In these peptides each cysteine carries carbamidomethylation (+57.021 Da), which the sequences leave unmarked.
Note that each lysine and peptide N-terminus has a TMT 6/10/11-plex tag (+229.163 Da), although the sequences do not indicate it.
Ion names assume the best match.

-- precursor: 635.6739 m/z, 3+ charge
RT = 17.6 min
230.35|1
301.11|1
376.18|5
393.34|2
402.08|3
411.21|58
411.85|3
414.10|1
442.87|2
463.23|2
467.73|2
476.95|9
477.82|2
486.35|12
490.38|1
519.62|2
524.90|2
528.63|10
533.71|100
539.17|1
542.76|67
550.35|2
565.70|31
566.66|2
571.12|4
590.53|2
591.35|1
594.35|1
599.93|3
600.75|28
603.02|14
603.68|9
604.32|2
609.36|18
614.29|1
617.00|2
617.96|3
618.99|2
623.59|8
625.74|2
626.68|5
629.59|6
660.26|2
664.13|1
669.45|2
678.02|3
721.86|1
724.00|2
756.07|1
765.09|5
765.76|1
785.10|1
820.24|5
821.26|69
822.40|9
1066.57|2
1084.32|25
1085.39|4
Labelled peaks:
b9-18^2 533.71
y6 821.26
b9^2 542.76
y6^2 411.21
b9 1084.32
b8^2 486.35
y6 isotope 822.40
b8-18^2 476.95
precursor-18^3 629.59
y1 376.18
b9 isotope 1085.39
y2 463.23
b7^2 442.87
y3 550.35
y7^2 467.73
b11-18^2 625.74
Top candidate: SHSATNGSIPSSSSK, 99%
Mods: only the fixed ones
Mass error: -0.3 ppm
Explained intensity: 66%
Backbone bonds with an ion: 6 of 14
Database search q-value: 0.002
Source protein: Macoilin (Maco1, Q7TQE6)
Residues: 335-349
Species: Mus musculus
Residues whose order the peaks leave open: S1-G7, P10-S12

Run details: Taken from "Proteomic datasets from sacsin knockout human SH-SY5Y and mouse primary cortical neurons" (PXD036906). The sample was prepared from Mus musculus. The protein sample was treated with trypsin for digestion. Fragment ions were generated by CID. Fragments were measured at unit resolution, so match them within 0.5 m/z.